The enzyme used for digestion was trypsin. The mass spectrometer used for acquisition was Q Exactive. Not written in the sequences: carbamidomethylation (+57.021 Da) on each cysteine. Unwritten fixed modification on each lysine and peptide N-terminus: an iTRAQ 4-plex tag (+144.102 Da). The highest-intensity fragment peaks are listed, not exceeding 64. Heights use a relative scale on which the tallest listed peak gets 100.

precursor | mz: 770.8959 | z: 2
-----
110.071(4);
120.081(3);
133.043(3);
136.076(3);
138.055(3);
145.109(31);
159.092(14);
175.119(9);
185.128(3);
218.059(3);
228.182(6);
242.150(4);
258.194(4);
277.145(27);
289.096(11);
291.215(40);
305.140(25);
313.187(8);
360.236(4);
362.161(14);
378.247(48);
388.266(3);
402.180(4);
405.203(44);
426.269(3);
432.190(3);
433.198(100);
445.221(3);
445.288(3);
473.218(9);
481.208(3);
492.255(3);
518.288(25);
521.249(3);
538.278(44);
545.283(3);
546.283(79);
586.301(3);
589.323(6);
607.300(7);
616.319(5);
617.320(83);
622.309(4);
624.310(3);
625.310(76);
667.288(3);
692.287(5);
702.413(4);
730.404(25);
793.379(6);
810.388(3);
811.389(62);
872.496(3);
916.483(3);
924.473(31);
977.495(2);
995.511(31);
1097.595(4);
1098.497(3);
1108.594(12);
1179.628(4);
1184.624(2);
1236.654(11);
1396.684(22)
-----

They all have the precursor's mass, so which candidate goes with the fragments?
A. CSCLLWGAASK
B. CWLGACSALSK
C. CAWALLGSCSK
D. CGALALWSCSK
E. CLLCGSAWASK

D, peptide CGALALWSCSK.

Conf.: secure
Annotated peaks:
ion	m/z
C(cam) immonium	133.043
cleaved tag	145.109
W immonium	159.092
int AL	185.128
int GAL	242.150
a1+	277.145
y1+	291.215
b1+	305.140
int GALA	313.187
y2-H2O+	360.236
b2+	362.161
y2+	378.247
a3+	405.203
b3+	433.198
a4+	518.288
y3-NH3+	521.249
y3+	538.278
b4+	546.283
a5+	589.323
y4-H2O+	607.300
b5+	617.320
y4+	625.310
a6+	702.413
b6+	730.404
y5-H2O+	793.379
y5+	811.389
b7+	916.483
y6+	924.473
y7-H2O+	977.495
y7+	995.511
y8+	1108.594
y9+	1179.628
y10+	1236.654